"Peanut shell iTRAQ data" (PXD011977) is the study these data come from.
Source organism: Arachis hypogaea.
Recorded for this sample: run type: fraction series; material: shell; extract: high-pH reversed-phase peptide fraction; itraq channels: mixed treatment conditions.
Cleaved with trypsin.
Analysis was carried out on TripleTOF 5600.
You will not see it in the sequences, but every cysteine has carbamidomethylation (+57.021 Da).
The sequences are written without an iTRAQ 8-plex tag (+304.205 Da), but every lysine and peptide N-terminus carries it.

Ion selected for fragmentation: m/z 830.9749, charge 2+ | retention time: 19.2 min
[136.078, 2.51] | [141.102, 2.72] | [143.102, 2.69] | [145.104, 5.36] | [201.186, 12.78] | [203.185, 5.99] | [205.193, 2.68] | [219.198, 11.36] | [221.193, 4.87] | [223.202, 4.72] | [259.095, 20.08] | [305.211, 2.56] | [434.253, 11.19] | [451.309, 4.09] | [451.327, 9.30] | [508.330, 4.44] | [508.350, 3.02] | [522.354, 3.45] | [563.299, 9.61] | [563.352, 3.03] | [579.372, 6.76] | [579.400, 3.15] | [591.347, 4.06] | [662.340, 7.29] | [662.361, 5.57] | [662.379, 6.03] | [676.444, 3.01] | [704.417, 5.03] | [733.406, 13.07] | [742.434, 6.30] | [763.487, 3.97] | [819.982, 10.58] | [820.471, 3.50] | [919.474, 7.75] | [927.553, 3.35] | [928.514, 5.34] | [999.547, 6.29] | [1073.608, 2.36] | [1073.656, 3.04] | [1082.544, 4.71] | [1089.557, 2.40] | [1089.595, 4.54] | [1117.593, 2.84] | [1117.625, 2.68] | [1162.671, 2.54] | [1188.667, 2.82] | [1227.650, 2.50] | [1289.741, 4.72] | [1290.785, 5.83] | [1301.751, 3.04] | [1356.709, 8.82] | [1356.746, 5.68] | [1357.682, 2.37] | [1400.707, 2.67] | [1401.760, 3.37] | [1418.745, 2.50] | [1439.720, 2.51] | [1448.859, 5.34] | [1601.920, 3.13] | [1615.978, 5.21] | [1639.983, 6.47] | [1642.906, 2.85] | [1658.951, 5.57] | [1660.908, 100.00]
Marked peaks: precursor (1660.908); b(4) (733.406); b(1) (434.253); b(2) (563.299); b(5) (919.474); y(3) (579.372); y(4) (742.434); y(6) (999.547); b(3) (662.361); y(5) (928.514); b(6) (1082.544); y(2) (508.330); y(1) (451.309); cleaved tag (305.211); imm(Y) (136.078); y(8) (1227.650)
Sequence: EEVAWYAGK
Estimated probability: 99%
Not ruled out: none found
Chemical formula: C63[13C]14H117N17[15N]2O21; Calculated mass: 1659.9082 Da; Matched intensity: 45%; Bonds covered: 8 of 8; Stretches of unproven order: none